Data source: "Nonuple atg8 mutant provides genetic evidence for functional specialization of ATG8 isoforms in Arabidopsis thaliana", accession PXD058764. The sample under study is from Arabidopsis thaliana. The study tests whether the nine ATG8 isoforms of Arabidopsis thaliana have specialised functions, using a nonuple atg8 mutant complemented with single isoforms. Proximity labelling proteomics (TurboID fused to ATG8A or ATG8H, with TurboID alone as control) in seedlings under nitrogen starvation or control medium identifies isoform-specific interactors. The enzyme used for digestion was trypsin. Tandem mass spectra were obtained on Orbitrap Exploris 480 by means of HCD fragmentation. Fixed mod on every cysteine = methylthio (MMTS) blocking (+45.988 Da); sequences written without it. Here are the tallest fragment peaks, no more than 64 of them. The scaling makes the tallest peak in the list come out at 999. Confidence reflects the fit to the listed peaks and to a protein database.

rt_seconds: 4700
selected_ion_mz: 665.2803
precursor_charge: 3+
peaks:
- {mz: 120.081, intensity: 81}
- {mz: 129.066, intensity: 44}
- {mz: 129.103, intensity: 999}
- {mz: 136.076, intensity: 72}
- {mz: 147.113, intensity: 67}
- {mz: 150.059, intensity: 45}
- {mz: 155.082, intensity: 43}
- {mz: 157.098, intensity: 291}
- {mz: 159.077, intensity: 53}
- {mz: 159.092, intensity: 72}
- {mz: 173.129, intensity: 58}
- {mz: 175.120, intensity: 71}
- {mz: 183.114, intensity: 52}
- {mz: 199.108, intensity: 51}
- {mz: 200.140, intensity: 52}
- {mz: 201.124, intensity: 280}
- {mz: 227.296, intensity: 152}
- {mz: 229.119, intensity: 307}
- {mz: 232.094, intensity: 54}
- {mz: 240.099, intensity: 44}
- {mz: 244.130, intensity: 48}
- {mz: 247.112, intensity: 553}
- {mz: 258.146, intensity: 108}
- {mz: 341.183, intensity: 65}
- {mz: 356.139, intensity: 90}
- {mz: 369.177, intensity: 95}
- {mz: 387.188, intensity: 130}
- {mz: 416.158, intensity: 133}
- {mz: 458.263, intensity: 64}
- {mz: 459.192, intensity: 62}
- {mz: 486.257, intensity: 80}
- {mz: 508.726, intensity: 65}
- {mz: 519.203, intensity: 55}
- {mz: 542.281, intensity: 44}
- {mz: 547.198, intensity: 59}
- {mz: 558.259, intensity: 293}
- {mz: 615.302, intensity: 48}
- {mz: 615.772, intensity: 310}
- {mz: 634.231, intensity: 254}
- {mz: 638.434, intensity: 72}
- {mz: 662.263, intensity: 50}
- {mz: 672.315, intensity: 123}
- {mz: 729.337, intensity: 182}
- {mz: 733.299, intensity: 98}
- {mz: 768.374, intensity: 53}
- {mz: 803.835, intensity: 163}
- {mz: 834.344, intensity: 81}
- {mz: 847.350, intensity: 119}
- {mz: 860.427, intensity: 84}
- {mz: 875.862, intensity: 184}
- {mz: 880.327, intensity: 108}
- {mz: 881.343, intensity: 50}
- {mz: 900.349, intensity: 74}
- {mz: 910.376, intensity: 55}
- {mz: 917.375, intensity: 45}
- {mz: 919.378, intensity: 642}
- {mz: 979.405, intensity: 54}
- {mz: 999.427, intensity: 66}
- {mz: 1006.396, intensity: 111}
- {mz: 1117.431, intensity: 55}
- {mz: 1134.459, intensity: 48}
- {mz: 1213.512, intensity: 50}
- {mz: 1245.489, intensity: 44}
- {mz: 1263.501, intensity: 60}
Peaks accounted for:
175.12: y1 +R
542.28: y5
768.37: y7 +PE
917.38: y8 +C
459.19: y8^2
508.73: y9^2 +V
558.26: y10^2 +V
615.77: y11^2 +D
672.32: y12^2 +I
729.34: y13^2 +N
803.84: y14^2 +C
847.35: y15^2 +S
875.86: y16^2 +G
919.38: y17^2 +S
157.10: b2 +GV
244.13: b3 +S
910.38: b18^2
900.35: y8-NH3
1213.51: y11-NH3
129.10: a2
201.12: internal ID-CO
229.12: internal ID
232.09: internal SGS
Likeliest peptide: GVSGSCNIDVVCPEGD[-18.0106]GRR
ID confidence: likely
Not ruled out: GVSGSCNIDVVCPE[-18.0106]GDGRR (long shot)
The doubt is over which residue is modified.
Source protein: Protease 1 (P15636); Location: 206-224; Protein's organism: Achromobacter lyticus; Observed mass: 1992.819 Da